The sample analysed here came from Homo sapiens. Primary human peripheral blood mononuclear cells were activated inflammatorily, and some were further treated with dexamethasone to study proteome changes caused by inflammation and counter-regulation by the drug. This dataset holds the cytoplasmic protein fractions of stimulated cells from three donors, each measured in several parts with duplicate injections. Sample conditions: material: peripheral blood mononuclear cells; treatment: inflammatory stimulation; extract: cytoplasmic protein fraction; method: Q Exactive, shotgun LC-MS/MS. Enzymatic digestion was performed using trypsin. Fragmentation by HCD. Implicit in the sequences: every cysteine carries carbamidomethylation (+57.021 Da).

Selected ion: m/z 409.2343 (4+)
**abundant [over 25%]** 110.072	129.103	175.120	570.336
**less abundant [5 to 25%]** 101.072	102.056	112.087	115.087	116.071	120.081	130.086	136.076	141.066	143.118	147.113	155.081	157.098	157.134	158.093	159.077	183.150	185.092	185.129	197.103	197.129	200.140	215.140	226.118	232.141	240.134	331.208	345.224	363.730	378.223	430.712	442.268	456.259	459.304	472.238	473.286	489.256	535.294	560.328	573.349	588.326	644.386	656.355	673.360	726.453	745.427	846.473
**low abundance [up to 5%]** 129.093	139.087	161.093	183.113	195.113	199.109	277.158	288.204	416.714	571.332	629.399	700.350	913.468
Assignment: VGRFQVTTTANKVGR (99%)
Matched intensity: 41%; Backbone bonds with an ion: 10 of 14; Protein: Serine/threonine-protein kinase WNK1 (WNK1, Q9H4A3); Position in protein: 1943-1957; Species: Homo sapiens
Peak identities: imm(Q) 101.072; imm(R-NH3) 112.087; imm(F) 120.081; a2 129.103; b2-H2O 139.087; b2 157.098; y1-NH3 158.093; y1 175.120; y2 232.141; y3 331.208; y4 459.304; int(GRFQ) 489.256; a5 560.328; y5 573.349; b5 588.326; y6 644.386; y7 745.427; y8 846.473